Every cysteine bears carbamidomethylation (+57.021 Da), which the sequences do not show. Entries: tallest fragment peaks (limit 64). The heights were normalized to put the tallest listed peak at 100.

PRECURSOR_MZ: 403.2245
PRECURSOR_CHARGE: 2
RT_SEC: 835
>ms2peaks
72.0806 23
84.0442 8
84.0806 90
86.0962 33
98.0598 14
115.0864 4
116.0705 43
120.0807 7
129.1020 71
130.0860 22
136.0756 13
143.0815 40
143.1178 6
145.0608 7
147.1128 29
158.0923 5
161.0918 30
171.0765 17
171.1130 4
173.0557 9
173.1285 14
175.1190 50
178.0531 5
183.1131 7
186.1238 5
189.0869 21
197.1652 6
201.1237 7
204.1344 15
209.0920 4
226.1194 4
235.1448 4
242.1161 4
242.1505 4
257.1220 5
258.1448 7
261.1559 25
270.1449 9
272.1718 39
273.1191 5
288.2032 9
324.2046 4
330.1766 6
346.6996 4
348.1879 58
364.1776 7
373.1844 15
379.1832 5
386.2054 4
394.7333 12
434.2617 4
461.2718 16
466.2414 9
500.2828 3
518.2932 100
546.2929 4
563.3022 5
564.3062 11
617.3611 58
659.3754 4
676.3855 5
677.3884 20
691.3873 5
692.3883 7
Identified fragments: y1 +K at 147.1128, y2 +G at 204.1344, y3 +G at 261.1559, y4 +S at 348.1879, y5 +I at 461.2718, y6 +G at 518.2932, y7 +V at 617.3611, b2 +ST at 189.0869, y1-H2O at 129.1020, y1-NH3 at 130.0860, y2-H2O at 186.1238, y4-H2O at 330.1766, y6-H2O at 500.2828, b2-H2O at 171.0765, b3-H2O at 270.1449, a2 at 161.0918, internal GI-CO at 143.1178, internal SG at 145.0608, internal GI at 171.1130, internal TV-CO at 173.1285, internal TV-H2O at 183.1131, internal TV at 201.1237, internal TVG at 258.1448, immonium V at 72.0806, immonium K-NH3 at 84.0806, immonium L/I at 86.0962
Top hit: STVGISGGK
Assignment confidence: 99%
Modifications: none | Molecular formula: C33H60N10O13 | Theoretical neutral mass: 804.4341 Da | Bonds covered: 7 of 8 | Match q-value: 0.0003 | From protein: Peptidase S49 domain-containing protein (KIW84_010733, A0A9D4YPC1) | Residues: 369-377 | Protein's organism: Pisum sativum | Residues the ladder does not order: S1-T2

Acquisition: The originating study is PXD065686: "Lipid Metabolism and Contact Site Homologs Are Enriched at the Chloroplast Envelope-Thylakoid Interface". The origin of the sample is Lathyrus oleraceus. The protein sample was treated with trypsin for digestion. Recorded on Orbitrap Eclipse.